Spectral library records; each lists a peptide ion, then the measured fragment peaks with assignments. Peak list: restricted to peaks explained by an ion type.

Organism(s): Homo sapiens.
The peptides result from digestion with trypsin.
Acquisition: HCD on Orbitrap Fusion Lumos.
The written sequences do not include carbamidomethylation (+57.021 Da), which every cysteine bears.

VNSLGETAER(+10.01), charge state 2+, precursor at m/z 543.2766
185.128 <16.9%> <y1>
186.124 <5.4%> <a2>
197.092 <8.1%> <b2-NH3>
214.119 <24.6%> <b2>
283.141 <16.9%> <b3-H2O>
301.151 <14.8%> <b3>
486.256 <16.4%> <y4>
534.763 <7.8%> <precursor-NH3^2>
615.303 <16.9%> <y5>
672.322 <100.0%> <y6>
785.406 <28.5%> <y7>
854.424 <5.7%> <y8-H2O>
872.438 <77.7%> <y8>
969.462 <6.1%> <y9-NH3>
986.482 <18.4%> <y9>
Confidence: confident, 99%

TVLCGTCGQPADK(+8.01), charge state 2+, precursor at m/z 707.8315
137.117 <6.6%> <y1-H2O>
155.127 <6.9%> <y1>
173.129 <98.5%> <a2>
201.124 <79.5%> <b2>
246.128 <7.9%> <int LC-CO>
270.155 <12.4%> <y2>
274.124 <18.6%> <int LC>
284.125 <6.9%> <int PAD>
314.210 <13.7%> <b3>
319.110 <6.7%> <int CGT>
346.120 <6.8%> <int CGQ>
420.235 <5.8%> <y4-H2O>
438.248 <98.2%> <y4>
542.234 <7.2%> <y10-H2O^2>
542.728 <5.9%> <y10-NH3^2>
551.237 <25.6%> <y10^2>
607.781 <13.1%> <y11^2>
623.331 <16.9%> <y6>
698.830 <6.1%> <precursor-H2O^2>
699.335 <9.4%> <precursor-NH3^2>
783.368 <21.5%> <y7>
884.415 <20.6%> <y8>
923.428 <7.9%> <y9-H2O>
941.438 <100.0%> <y9>
1083.468 <6.4%> <y10-H2O>
1084.447 <7.3%> <y10-NH3>
1101.473 <79.1%> <y10>
1197.528 <5.9%> <y11-NH3>
1214.559 <62.7%> <y11>
Confidence: confident, 99%